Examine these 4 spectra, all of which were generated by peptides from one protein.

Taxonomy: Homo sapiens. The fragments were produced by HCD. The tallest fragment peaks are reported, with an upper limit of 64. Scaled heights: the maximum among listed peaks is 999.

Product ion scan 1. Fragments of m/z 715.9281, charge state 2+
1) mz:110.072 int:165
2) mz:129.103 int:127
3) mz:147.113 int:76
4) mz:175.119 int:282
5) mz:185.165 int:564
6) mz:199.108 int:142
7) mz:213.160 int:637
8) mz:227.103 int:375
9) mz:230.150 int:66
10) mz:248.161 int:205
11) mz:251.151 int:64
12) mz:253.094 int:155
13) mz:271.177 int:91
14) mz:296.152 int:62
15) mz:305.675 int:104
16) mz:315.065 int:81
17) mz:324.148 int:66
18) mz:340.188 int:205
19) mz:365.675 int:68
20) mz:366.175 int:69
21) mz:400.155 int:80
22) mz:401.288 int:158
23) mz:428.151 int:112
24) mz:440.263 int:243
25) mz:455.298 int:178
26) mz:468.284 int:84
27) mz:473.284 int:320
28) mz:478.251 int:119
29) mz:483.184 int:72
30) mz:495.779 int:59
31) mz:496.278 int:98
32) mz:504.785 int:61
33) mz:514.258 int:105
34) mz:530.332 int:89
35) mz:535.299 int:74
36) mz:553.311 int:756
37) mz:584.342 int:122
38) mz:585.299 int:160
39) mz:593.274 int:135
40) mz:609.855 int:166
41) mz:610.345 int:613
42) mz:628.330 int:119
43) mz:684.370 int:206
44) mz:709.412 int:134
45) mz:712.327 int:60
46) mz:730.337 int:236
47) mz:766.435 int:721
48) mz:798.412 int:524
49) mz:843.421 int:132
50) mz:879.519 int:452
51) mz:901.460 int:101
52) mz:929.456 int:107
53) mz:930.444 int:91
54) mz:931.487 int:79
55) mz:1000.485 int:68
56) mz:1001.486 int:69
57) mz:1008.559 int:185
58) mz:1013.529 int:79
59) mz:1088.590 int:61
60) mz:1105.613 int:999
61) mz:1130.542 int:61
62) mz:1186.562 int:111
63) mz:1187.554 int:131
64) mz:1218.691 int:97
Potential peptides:
#1 LVLPELGVHGQLR 99%
Interpreted peaks: 1105.613: y10 | 553.311: y10++ | 766.435: y7 | 213.160: b2 | 610.345: y5 | 185.165: a2 | 879.519: y8 | 227.103: internal-PE | 473.284: y4 | 175.119: y1 | 440.263: y8++ | 340.188: internal-LPE | 1008.559: y9 | 609.855: y11++ | 110.072: immonium H | 199.108: internal-PE-CO | 709.412: y6 | 496.278: internal-PELGV | 1218.691: y11 | 271.177: y2-NH3 | 1088.590: y10-NH3 | 504.785: y9++ | 495.779: y9-H2O++

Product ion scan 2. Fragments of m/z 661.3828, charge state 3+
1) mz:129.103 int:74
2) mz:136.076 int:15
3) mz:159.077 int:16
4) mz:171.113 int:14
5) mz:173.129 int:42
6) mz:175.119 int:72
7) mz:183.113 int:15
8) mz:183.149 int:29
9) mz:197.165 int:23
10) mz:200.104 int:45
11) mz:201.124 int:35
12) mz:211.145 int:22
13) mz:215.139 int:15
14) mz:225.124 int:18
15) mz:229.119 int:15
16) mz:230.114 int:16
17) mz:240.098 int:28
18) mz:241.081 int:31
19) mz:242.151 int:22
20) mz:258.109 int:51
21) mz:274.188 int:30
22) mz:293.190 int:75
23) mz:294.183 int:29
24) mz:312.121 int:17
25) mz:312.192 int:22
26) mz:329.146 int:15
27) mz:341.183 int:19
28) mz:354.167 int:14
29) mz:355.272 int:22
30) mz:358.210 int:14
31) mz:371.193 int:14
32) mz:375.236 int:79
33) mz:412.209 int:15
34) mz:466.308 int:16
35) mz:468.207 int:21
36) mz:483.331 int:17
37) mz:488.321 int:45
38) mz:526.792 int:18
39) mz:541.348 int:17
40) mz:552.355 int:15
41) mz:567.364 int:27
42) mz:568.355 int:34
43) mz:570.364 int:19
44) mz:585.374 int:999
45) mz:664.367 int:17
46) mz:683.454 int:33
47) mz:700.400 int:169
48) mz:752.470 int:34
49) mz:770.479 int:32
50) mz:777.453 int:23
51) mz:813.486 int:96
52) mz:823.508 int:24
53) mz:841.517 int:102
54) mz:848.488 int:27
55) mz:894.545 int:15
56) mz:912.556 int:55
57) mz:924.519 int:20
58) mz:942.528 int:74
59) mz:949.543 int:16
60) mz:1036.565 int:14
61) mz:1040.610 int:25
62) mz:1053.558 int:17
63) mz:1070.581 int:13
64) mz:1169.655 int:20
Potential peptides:
#1 KILQSLSAAQELDPLTVR 99%
Interpreted peaks: 585.374: y5 | 700.400: y6 | 841.517: b8 | 813.486: y7 | 375.236: y3 | 293.190: y5++ | 942.528: y8 | 175.119: y1 | 912.556: b9 | 258.109: internal-QE | 200.104: internal-AQ | 488.321: y4 | 173.129: internal-SL-CO | 201.124: internal-SL | 752.470: b7-H2O | 683.454: b6 | 770.479: b7 | 274.188: y2 | 183.149: internal-PL-CO | 294.183: internal-PLT-H2O | 240.098: internal-QE-H2O | 567.364: y5-H2O | 1040.610: b10 | 823.508: b8-H2O | 242.151: internal-LQ | 211.145: internal-PL | 355.272: b3 | 312.192: internal-PLT | 1169.655: b11 | 924.519: y8-H2O | 570.364: b5 | 526.792: y9-H2O++ | 1053.558: y9-NH3 | 483.331: b4 | 159.077: internal-SA | 466.308: b4-NH3 | 230.114: internal-SAA | 894.545: b9-H2O | 183.113: internal-SL-H2O | 329.146: internal-AQE | 215.139: internal-LT | 229.119: internal-LD | 552.355: b5-H2O | 371.193: internal-QEL | 358.210: y3-NH3 | 1070.581: y9

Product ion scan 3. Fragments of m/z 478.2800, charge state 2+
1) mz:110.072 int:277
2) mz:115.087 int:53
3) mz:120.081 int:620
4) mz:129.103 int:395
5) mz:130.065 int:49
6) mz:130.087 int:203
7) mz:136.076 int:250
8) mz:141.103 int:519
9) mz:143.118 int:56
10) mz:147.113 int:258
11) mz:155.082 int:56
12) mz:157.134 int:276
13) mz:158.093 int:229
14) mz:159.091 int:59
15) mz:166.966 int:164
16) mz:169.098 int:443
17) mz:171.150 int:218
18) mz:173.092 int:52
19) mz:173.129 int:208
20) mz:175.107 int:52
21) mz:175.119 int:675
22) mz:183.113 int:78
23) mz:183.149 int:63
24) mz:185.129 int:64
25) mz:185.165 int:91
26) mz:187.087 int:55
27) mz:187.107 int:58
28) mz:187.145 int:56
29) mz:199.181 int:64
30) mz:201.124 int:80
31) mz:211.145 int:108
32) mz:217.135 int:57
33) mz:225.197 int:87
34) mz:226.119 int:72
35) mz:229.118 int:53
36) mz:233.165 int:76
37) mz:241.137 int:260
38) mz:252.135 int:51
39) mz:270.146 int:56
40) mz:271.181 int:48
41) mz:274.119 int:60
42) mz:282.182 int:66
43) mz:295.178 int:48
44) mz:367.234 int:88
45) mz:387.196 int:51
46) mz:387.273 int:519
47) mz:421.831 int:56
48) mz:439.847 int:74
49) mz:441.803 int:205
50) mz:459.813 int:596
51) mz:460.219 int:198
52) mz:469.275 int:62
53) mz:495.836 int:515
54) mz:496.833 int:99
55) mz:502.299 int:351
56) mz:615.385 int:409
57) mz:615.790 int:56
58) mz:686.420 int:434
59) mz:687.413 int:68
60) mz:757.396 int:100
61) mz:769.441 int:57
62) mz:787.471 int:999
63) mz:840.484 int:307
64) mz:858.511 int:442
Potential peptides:
#1 PATALDLVR 90%
Interpreted peaks: 787.471: y7 | 175.119: y1 | 387.273: y3 | 141.103: a2 | 169.098: b2 | 858.511: y8 | 686.420: y6 | 615.385: y5 | 502.299: y4 | 157.134: internal-AL-CO | 158.093: y1-NH3 | 201.124: internal-LD-CO | 185.129: internal-AL | 469.275: precursor-H2O++ | 155.082: internal-AT-H2O | 270.146: b3 | 229.118: internal-LD | 173.092: internal-AT | 252.135: b3-H2O

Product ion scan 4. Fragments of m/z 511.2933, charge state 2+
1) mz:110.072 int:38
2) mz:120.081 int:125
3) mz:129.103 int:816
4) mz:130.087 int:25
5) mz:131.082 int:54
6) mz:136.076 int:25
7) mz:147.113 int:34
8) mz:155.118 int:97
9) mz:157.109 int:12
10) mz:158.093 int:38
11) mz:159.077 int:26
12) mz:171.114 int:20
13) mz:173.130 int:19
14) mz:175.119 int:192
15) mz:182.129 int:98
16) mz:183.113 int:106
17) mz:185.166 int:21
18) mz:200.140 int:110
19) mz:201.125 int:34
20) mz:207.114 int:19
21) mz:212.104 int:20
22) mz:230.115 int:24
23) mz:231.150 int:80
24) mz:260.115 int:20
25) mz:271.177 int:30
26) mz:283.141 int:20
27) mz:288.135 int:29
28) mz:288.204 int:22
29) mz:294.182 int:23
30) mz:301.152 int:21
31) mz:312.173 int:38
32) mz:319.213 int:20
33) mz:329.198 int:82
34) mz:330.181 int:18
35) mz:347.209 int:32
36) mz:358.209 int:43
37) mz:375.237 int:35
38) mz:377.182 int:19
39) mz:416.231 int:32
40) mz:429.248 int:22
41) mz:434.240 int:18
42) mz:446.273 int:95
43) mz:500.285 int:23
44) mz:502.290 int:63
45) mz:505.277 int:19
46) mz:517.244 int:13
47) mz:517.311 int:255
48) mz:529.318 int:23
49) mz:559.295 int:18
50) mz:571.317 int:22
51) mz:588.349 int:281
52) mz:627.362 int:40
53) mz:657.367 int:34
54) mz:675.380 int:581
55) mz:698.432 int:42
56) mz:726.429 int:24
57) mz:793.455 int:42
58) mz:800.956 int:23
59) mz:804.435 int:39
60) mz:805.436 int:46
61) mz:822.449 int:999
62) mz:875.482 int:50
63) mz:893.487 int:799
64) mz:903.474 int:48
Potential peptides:
#1 KAFSAAASLR 99%
Interpreted peaks: 822.449: y8 | 893.487: y9 | 675.380: y7 | 588.349: y6 | 517.311: y5 | 175.119: y1 | 120.081: immonium F | 200.140: b2 | 183.113: b2-NH3 | 182.129: b2-H2O | 446.273: y4 | 329.198: b3-H2O | 502.290: precursor-H2O++ | 131.082: internal-SA-CO | 875.482: y9-H2O | 358.209: y3-NH3 | 804.435: y8-H2O | 158.093: y1-NH3 | 375.237: y3 | 657.367: y7-H2O | 201.125: internal-SL | 416.231: b4-H2O | 347.209: b3 | 271.177: y2-NH3 | 159.077: internal-SA | 230.115: internal-SAA | 500.285: y5-NH3 | 429.248: y4-NH3 | 571.317: y6-NH3 | 288.204: y2 | 301.152: internal-SAAA | 212.104: internal-SAA-H2O | 319.213: a3 | 505.277: b5 | 173.130: internal-SL-CO | 377.182: internal-AFSA | 330.181: b3-NH3 | 434.240: b4 | 157.109: y1-H2O

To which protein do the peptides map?
Adenylyltransferase and sulfurtransferase MOCS3 (MOCS3, O95396).

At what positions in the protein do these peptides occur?
LVLPELGVHGQLR (67-79), KAFSAAASLR (137-146), PATALDLVR (163-171), KILQSLSAAQELDPLTVR (423-440).

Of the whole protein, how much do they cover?
Sequence coverage is 11% (50 of 460 residues).